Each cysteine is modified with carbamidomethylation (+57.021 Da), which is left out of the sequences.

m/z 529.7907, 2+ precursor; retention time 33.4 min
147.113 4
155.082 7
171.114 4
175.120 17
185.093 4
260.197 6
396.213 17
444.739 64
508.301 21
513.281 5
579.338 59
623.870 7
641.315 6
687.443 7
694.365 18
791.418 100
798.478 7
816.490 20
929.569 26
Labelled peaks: 155.082 (int. GP), 171.114 (b2), 175.120 (y1), 396.213 (y7 2+), 444.739 (y8 2+), 508.301 (y4), 579.338 (y5), 694.365 (y6), 791.418 (y7)
Interpretation: LGPPDAPHVR (almost certain)
Mods: none; Theoretical neutral mass: 1057.5669 Da; Backbone bonds with an ion: 6 of 9; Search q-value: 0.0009; Protein's organism: Mus musculus; Residues the ladder does not order: L1-G2, P7-V9

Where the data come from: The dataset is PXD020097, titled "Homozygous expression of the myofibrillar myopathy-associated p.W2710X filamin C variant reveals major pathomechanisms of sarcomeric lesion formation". The specimen is from Mus musculus. Conditions of this sample: material: soleus muscle fiber sarcoplasm, laser-microdissected; extract: tryptic digest. Digestion: trypsin. Measurements were performed with Q Exactive as the instrument.